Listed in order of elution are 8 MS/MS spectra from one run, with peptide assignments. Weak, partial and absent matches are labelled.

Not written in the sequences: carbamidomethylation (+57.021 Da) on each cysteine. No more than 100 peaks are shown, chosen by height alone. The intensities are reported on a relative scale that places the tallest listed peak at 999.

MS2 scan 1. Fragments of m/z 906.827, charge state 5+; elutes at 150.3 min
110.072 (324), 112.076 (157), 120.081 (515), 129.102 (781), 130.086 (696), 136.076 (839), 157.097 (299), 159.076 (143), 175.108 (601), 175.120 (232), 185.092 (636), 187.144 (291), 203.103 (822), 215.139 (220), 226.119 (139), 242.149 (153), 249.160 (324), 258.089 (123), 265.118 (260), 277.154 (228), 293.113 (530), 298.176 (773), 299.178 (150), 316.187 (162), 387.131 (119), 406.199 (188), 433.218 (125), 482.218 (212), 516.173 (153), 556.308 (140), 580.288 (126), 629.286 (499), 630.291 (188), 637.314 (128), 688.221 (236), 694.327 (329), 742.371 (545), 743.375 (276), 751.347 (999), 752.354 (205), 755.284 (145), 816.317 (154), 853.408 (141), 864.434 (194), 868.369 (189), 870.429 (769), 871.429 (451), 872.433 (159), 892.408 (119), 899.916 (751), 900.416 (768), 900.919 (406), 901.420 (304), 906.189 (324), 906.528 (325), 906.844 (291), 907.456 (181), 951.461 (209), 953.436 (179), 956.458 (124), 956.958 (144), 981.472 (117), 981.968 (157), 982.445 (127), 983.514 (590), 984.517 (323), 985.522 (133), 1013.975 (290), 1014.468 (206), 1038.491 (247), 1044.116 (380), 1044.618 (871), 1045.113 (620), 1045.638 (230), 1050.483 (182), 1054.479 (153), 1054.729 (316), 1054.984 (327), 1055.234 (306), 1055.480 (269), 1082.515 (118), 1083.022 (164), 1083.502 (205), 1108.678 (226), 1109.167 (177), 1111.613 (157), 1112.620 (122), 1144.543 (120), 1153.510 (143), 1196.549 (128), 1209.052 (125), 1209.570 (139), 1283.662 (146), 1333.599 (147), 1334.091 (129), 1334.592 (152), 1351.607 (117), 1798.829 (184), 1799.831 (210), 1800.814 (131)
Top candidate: TTIYEIQDDRGKMDVVGTGQCHNIPCEEGDKLQLFCFR, 90%
Modifications: only the fixed ones; Formula: C192H301N55O64S4; Taxon: Homo sapiens
Annotation: 175.120 [y1], 482.218 [y3], 629.286 [y4], 742.371 [y5], 870.429 [y6], 983.514 [y7], 1111.613 [y8], 556.308 [y8(2+)], 1283.662 [y10], 1798.829 [y14], 899.916 [y14(2+)], 956.458 [y15(2+)], 1333.599 [y22(2+)], 203.103 [b2], 316.187 [b3], 853.408 [y6-17], 1153.510 [y18-17(2+)], 185.092 [b2-18], 298.176 [b3-18], 175.108 [a2], 129.102 [int(VG-28)], 157.097 [int(VG)], 159.076 [int(GT)], 187.144 [int(TI-28)], 215.139 [int(TI)], 242.149 [int(IQ)], 249.160 [int(IY-28)], 258.089 [int(PC)], 265.118 [int(YE-28)], 277.154 [int(IY)], 293.113 [int(YE)], 387.131 [int(PCE)], 406.199 [int(IYE)], 516.173 [int(PCEE)], 688.221 [int(PCEEGD)], 110.072 [imm H], 120.081 [imm F], 136.076 [imm Y], 299.178 [b3-18 13C], 630.291 [y4 13C], 743.375 [y5 13C], 871.429 [y6 13C], 872.433 [y6 13C2], 900.416 [y14(2+) 13C], 900.919 [y14(2+) 13C2], 901.420 [y14(2+) 13C3], 956.958 [y15(2+) 13C], 984.517 [y7 13C], 985.522 [y7 13C2], 1112.620 [y8 13C], 1334.091 [y22(2+) 13C], 1334.592 [y22(2+) 13C2], 1799.831 [y14 13C]

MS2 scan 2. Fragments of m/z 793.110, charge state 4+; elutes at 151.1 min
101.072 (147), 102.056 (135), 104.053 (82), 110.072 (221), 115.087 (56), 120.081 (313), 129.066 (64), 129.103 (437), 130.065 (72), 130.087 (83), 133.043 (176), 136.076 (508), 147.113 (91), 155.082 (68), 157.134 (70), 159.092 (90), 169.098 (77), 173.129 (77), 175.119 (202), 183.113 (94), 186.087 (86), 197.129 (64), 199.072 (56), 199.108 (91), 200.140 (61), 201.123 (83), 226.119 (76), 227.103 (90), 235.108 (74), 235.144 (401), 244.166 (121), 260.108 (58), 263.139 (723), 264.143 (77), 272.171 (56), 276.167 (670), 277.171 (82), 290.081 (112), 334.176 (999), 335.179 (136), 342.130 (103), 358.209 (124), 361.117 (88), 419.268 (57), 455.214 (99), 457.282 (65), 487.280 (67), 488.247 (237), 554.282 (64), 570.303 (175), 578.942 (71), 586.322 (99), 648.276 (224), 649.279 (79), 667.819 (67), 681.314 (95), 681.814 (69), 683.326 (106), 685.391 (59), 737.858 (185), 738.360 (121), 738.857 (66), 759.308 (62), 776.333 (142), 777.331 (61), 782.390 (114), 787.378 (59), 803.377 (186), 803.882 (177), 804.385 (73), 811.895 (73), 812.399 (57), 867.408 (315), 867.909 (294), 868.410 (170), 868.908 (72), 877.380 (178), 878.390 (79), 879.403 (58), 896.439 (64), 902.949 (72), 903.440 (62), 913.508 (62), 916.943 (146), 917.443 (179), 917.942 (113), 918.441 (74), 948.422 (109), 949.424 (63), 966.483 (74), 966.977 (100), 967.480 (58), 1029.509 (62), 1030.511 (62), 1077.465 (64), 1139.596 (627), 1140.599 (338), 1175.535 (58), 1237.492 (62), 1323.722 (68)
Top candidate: ANFDKESERHFIMQVVCEATQCPDTR at M+1, 85%; or something else, 15%
Modifications: only the fixed ones; Formula: C132H206N40O45S3; Taxon: Homo sapiens
Annotation: 175.119 [y1], 276.167 [y2], 488.247 [y4], 648.276 [y5], 776.333 [y6], 877.380 [y7], 948.422 [y8], 1077.465 [y9], 1237.492 [y10], 186.087 [b2], 681.314 [b11(2+)], 737.858 [b12(2+)], 803.377 [b13(2+)], 867.408 [b14(2+)], 916.943 [b15(2+)], 966.483 [b16(2+)], 759.308 [y6-17], 361.117 [int(CEA)], 101.072 [imm Q], 102.056 [imm E], 104.053 [imm M], 110.072 [imm H], 120.081 [imm F], 133.043 [imm C(cam)], 277.171 [y2 13C], 649.279 [y5 13C], 681.814 [b11(2+) 13C], 738.360 [b12(2+) 13C], 738.857 [b12(2+) 13C2], 777.331 [y6 13C], 803.882 [b13(2+) 13C], 804.385 [b13(2+) 13C2], 867.909 [b14(2+) 13C], 868.410 [b14(2+) 13C2], 868.908 [b14(2+) 13C3], 878.390 [y7 13C], 917.443 [b15(2+) 13C], 917.942 [b15(2+) 13C2], 918.441 [b15(2+) 13C3], 949.424 [y8 13C], 966.977 [b16(2+) 13C], 967.480 [b16(2+) 13C2]

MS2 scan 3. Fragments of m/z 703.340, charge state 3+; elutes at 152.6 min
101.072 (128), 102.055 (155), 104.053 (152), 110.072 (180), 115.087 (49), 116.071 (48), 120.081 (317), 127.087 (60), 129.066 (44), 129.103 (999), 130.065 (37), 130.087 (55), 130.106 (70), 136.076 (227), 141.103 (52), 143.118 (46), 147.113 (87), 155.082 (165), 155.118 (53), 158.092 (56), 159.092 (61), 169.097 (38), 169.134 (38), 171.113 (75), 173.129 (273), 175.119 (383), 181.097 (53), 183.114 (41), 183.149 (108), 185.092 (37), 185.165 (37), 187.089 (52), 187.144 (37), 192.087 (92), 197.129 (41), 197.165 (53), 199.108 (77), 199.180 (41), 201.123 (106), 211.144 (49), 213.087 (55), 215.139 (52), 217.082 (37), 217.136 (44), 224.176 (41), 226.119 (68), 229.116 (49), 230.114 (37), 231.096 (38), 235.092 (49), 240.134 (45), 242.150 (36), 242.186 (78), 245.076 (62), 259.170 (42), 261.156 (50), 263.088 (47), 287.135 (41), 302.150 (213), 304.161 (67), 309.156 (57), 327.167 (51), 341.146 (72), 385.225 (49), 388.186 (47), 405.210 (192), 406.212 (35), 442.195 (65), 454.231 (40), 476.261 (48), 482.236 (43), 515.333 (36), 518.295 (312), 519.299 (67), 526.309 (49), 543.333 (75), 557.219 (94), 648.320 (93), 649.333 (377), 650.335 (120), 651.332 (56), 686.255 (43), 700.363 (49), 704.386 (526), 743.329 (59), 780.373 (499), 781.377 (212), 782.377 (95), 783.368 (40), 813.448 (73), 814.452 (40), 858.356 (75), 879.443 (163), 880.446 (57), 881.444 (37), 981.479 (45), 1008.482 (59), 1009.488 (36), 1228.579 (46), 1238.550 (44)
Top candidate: KLPGFPTQ[Deamidated]DDEVMMLTER, 85%; or KLPGFPTQDDEVMMLTER at M+1, 15%
The extra dalton could be deamidation or an isotope peak.
Modifications: deamidation on Q8; Formula: C91H146N22O31S2; Taxon: Homo sapiens
Annotation (best match): 175.119 [y1], 304.161 [y2], 405.210 [y3], 518.295 [y4], 649.333 [y5], 780.373 [y6], 879.443 [y7], 1008.482 [y8], 1238.550 [y10], 242.186 [b2], 543.333 [b5], 158.092 [y1-17], 287.135 [y2-17], 388.186 [y3-17], 224.176 [b2-18], 515.333 [a5], 302.150 [int(PGF)], 102.055 [imm E], 104.053 [imm M], 120.081 [imm F], 406.212 [y3 13C], 519.299 [y4 13C], 650.335 [y5 13C], 781.377 [y6 13C], 782.377 [y6 13C2], 880.446 [y7 13C], 881.444 [y7 13C2], 1009.488 [y8 13C]

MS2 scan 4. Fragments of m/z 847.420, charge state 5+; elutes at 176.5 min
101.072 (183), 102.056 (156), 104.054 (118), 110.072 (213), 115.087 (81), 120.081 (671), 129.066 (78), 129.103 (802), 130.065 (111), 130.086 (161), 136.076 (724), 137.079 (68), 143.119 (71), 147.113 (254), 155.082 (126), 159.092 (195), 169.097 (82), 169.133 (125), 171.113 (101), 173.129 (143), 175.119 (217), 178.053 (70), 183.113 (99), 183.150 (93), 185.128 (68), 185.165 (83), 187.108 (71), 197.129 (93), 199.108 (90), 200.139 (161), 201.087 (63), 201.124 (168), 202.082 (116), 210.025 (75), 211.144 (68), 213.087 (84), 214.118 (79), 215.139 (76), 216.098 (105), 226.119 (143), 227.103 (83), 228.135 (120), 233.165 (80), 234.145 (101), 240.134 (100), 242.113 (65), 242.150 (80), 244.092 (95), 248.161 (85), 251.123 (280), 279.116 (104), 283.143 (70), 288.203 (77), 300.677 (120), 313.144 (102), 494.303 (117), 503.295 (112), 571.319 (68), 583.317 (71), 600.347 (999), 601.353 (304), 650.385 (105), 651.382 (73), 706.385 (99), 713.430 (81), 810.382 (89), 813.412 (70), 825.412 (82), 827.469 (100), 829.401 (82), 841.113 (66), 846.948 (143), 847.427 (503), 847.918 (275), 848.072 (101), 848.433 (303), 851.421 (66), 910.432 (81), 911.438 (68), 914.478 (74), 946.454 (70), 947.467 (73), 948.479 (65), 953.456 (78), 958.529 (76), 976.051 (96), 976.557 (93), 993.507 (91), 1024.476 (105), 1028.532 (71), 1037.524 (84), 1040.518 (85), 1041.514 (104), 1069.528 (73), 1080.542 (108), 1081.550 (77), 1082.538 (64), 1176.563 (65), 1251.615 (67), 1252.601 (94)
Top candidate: QVKDNENVVNEYSSELEKHQLYIDETVNSNIPTNLR at M+1, 50%; or QVKDNENVVN[Deamidated]EYSSELEKHQLYIDETVNSNIPTNLR, 15%; or QVKDNENVVNEYSSELEKHQ[Deamidated]LYIDETVNSNIPTNLR, 10%; or something else, 25%
Annotation (best match): 175.119 [y1], 288.203 [y2], 503.295 [y4], 600.347 [y5], 300.677 [y5(2+)], 713.430 [y6], 827.469 [y7], 1069.528 [y27(3+)], 228.135 [b2], 583.317 [y5-17], 810.382 [b7-18], 910.432 [b8-17], 101.072 [a1], 200.139 [a2], 102.056 [imm E], 110.072 [imm H], 136.076 [imm Y], 137.079 [imm Y 13C], 601.353 [y5 13C], 911.438 [b8-17 13C]

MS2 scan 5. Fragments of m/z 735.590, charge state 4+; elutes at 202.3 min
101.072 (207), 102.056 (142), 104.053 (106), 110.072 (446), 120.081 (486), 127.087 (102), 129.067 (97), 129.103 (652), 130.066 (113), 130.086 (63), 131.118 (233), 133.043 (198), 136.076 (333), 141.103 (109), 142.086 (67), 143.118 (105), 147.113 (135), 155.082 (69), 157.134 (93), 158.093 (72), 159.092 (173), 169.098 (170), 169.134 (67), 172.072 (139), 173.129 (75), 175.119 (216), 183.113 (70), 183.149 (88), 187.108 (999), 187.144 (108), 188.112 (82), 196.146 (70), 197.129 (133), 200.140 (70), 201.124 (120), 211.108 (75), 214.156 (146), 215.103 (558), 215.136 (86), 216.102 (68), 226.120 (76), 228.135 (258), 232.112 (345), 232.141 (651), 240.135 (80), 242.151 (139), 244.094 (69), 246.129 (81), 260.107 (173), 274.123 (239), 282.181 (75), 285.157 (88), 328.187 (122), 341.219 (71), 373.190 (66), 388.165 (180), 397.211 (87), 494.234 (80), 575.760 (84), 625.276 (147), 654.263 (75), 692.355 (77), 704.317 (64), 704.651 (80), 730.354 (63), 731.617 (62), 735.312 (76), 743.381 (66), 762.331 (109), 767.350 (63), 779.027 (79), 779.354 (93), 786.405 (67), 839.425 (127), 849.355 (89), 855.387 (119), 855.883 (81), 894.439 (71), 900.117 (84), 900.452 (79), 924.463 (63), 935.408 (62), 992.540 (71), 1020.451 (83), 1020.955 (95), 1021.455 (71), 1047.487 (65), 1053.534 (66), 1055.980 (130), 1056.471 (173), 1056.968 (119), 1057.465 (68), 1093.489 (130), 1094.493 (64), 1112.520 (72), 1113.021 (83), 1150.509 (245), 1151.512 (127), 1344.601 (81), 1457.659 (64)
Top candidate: DVLCVQ[Deamidated]IAGLCHDLGHGPFSHMFDGR, 85%; or DVLCVQIAGLCHDLGHGPFSHMFDGR at M+1, 15%
The extra dalton could be deamidation or an isotope peak.
Modifications: deamidation on Q6; Formula: C127H191N37O38S3; Taxon: Homo sapiens
Annotation (best match): 175.119 [y1], 232.141 [y2], 494.234 [y4], 625.276 [y5], 762.331 [y6], 849.355 [y7], 1093.489 [y9], 1150.509 [y10], 575.760 [y10(2+)], 1344.601 [y12], 1457.659 [y13], 855.387 [y15(2+)], 935.408 [y16(2+)], 1020.451 [y18(2+)], 1055.980 [y19(2+)], 704.317 [y19(3+)], 1112.520 [y20(2+)], 215.103 [b2], 328.187 [b3], 158.093 [y1-17], 1053.534 [b10-17], 187.108 [a2], 242.151 [int(IAG)], 373.190 [int(VLC)], 104.053 [imm M], 110.072 [imm H], 120.081 [imm F], 133.043 [imm C(cam)], 188.112 [a2 13C], 704.651 [y19(3+) 13C], 855.883 [y15(2+) 13C], 1020.955 [y18(2+) 13C], 1021.455 [y18(2+) 13C2], 1094.493 [y9 13C], 1113.021 [y20(2+) 13C], 1151.512 [y10 13C]

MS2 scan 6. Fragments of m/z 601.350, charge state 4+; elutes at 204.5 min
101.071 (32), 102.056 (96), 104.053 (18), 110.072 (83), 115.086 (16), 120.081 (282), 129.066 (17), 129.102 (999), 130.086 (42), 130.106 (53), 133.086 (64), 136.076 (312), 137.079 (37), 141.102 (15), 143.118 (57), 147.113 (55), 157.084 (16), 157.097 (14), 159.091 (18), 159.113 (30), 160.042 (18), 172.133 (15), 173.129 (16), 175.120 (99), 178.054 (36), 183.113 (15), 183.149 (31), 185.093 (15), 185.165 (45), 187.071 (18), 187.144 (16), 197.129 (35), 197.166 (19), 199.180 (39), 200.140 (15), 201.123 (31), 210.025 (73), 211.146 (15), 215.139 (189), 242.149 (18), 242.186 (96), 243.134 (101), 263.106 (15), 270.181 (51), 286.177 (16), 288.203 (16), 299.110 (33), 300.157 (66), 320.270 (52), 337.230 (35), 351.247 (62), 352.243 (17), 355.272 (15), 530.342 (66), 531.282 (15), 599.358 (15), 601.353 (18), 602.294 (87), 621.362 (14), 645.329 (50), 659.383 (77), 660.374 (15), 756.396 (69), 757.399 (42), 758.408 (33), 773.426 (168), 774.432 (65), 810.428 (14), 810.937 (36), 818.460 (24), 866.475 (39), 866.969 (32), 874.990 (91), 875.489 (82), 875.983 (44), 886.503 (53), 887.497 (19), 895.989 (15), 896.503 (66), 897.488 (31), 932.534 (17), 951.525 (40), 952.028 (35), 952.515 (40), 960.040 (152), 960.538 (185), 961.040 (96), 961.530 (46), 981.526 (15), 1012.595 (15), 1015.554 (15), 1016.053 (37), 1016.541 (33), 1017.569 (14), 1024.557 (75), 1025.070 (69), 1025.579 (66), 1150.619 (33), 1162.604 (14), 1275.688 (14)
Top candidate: IKLEGIITRVETYLNENLRK, 99%
Modifications: none; Formula: C107H184N30O32; Taxon: Homo sapiens
Annotation: 147.113 [y1], 530.342 [y4], 659.383 [y5], 773.426 [y6], 886.503 [y7], 1150.619 [y9], 874.990 [y14(2+)], 621.362 [y15(3+)], 960.040 [y16(2+)], 1024.557 [y17(2+)], 242.186 [b2], 355.272 [b3], 129.102 [y1-18], 130.086 [y1-17], 200.140 [y3-17(2+)], 756.396 [y6-17], 866.475 [y14-17(2+)], 951.525 [y16-17(2+)], 1015.554 [y17-18(2+)], 1016.053 [y17-17(2+)], 601.353 [precursor(4+)], 300.157 [int(LEG)], 102.056 [imm E], 136.076 [imm Y], 130.106 [y1-18 13C], 137.079 [imm Y 13C], 757.399 [y6-17 13C], 758.408 [y6-17 13C2], 774.432 [y6 13C], 866.969 [y14-17(2+) 13C], 875.489 [y14(2+) 13C], 875.983 [y14(2+) 13C2], 952.028 [y16-17(2+) 13C], 960.538 [y16(2+) 13C], 961.040 [y16(2+) 13C2]

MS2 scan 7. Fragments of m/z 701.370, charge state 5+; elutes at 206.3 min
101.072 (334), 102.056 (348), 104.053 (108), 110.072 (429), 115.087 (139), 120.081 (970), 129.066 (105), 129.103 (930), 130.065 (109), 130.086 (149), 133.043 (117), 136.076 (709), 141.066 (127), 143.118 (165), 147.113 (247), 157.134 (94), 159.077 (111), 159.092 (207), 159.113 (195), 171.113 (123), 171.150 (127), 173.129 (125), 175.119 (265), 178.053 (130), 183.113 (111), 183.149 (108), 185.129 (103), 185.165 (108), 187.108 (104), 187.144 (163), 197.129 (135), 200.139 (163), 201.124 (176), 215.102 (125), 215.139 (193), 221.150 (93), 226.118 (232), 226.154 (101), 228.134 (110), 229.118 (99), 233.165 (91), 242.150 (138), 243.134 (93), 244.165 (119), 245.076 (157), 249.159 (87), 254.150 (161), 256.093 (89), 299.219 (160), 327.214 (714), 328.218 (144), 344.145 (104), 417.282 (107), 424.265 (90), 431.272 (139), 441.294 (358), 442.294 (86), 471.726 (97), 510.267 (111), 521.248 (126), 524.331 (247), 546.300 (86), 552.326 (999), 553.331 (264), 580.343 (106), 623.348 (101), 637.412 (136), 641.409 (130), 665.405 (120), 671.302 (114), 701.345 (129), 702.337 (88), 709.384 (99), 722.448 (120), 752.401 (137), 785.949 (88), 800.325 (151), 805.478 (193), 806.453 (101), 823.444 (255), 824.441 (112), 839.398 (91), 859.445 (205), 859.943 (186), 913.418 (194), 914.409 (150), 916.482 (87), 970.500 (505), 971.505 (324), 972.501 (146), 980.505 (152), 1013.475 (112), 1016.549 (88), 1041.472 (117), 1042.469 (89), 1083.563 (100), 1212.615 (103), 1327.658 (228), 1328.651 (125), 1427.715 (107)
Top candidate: RGLPQLGTLGAGNHYAEIQVVDEIFNEYAAKK at M+1, 90%
Modifications: none; Formula: C157H245N43O48; Taxon: Homo sapiens
Annotation: 147.113 [y1], 417.282 [y4], 580.343 [y5], 709.384 [y6], 823.444 [y7], 970.500 [y8], 1083.563 [y9], 1212.615 [y10], 1327.658 [y11], 327.214 [b3], 424.265 [b4], 552.326 [b5], 665.405 [b6], 129.103 [y1-18], 130.086 [y1-17], 805.478 [b8-18], 806.453 [b8-17], 859.445 [b17-18(2+)], 916.482 [b18-17(2+)], 980.505 [b19-17(2+)], 299.219 [a3], 524.331 [a5], 637.412 [a6], 242.150 [int(LGA)], 344.145 [int(VDE)], 101.072 [imm Q], 102.056 [imm E], 110.072 [imm H], 120.081 [imm F], 136.076 [imm Y], 328.218 [b3 13C], 553.331 [b5 13C], 824.441 [y7 13C], 859.943 [b17-18(2+) 13C], 971.505 [y8 13C], 972.501 [y8 13C2], 1328.651 [y11 13C]

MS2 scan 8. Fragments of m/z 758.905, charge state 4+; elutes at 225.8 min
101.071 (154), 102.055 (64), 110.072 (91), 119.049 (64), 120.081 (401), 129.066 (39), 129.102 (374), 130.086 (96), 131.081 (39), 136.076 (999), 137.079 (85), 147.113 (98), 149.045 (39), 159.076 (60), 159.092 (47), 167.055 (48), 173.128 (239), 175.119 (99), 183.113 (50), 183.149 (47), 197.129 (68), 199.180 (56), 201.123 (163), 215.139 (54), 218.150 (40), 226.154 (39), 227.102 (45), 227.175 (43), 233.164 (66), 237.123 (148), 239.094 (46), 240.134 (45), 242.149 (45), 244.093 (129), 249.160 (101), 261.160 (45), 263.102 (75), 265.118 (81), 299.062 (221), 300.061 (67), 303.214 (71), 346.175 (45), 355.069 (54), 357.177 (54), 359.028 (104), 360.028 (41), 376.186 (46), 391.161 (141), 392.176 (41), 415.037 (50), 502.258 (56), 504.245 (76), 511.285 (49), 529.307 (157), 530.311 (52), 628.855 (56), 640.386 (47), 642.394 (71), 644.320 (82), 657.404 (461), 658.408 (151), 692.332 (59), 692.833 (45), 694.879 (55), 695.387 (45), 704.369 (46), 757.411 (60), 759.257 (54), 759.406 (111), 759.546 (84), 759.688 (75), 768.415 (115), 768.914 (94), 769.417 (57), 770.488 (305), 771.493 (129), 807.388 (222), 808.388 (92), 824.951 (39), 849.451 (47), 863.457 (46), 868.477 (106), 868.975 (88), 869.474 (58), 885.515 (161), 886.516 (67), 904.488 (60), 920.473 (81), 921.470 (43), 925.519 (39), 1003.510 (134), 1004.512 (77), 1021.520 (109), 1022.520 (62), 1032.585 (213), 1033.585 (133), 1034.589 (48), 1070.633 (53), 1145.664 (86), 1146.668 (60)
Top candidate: ASEKLDYITYLSIFDQLFDIPKERK, 99%
Modifications: none; Formula: C141H218N32O42; Taxon: Homo sapiens
Annotation: 147.113 [y1], 303.214 [y2], 657.404 [y5], 770.488 [y6], 885.515 [y7], 1032.585 [y8], 1145.664 [y9], 694.879 [y11(2+)], 768.415 [y12(2+)], 824.951 [y13(2+)], 868.477 [y14(2+)], 159.076 [b2], 644.320 [b6], 807.388 [b7], 920.473 [b8], 1021.520 [b9], 129.102 [y1-18], 130.086 [y1-17], 628.855 [y10-17(2+)], 511.285 [b5-18], 1003.510 [b9-18], 502.258 [b9-18(2+)], 131.081 [a2], 173.128 [int(LS-28)], 183.113 [int(LS-18)], 197.129 [int(IT-18)], 201.123 [int(LS)], 215.139 [int(IT)], 226.154 [int(PK)], 233.164 [int(IF-28)], 237.123 [int(TY-28)], 242.149 [int(QL)], 244.093 [int(DQ)], 261.160 [int(IF)], 263.102 [int(FD)], 265.118 [int(TY)], 357.177 [int(DQL)], 376.186 [int(IFD)], 391.161 [int(FDQ)], 504.245 [int(IFDQ)], 101.071 [imm Q], 102.055 [imm E], 120.081 [imm F], 136.076 [imm Y], 137.079 [imm Y 13C], 658.408 [y5 13C], 695.387 [y11(2+) 13C], 768.914 [y12(2+) 13C], 769.417 [y12(2+) 13C2], 771.493 [y6 13C], 808.388 [b7 13C], 868.975 [y14(2+) 13C], 869.474 [y14(2+) 13C2], 886.516 [y7 13C], 921.470 [b8 13C], 1004.512 [b9-18 13C], 1022.520 [b9 13C], 1033.585 [y8 13C], 1034.589 [y8 13C2], 1146.668 [y9 13C]

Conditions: This sample is of Homo sapiens origin. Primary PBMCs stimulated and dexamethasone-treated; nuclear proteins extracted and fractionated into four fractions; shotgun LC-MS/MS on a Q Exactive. Experimental condition: material: peripheral blood mononuclear cells; treatment: inflammatory stimulation plus dexamethasone; extract: nuclear proteins; method: Q Exactive LC-MS/MS. The protease used was trypsin. Fragmentation = HCD.